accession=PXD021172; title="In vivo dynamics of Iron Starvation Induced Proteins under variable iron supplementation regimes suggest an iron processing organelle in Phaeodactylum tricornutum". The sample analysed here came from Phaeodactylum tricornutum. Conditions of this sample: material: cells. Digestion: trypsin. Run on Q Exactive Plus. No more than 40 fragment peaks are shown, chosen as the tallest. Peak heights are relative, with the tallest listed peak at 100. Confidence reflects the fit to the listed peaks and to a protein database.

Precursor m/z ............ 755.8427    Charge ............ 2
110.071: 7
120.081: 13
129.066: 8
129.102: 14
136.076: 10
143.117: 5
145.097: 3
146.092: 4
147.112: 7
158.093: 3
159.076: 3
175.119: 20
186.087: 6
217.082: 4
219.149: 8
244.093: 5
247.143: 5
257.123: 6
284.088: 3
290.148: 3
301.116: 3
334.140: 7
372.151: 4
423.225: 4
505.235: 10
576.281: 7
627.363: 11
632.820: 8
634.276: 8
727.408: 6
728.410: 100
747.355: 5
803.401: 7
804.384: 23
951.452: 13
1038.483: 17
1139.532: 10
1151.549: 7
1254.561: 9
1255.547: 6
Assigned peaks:
y1 +R: 175.119
y2 +D: 290.148
y4 +SQ: 505.235
y5 +E: 634.276
y6 +L: 747.355
y7 +G: 804.384
y8 +F: 951.452
y9 +S: 1038.483
y10 +T: 1139.532
y11 +D: 1254.561
b2 +AG: 129.066
b3 +Q: 257.123
b4 +D: 372.151
y1-NH3: 158.093
int(GQD): 301.116
imm. F: 120.081
Top hit: AGQDTSFGLESQDR
Conf.: confident
Modified residues: none | Molecular formula: C61H95N19O26 | Error: +0.8 ppm | Share of listed intensity explained: 39% | Bond coverage: 11 of 13 | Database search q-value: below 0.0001 | From protein: Alcohol dehydrogenase iron-type/glycerol dehydrogenase GldA domain-containing protein (PTTT1_LOCUS33680, A0A8J9X5E7) | Residues: 232-245 | Order not fixed by the main ion series: A1-G2, S11-Q12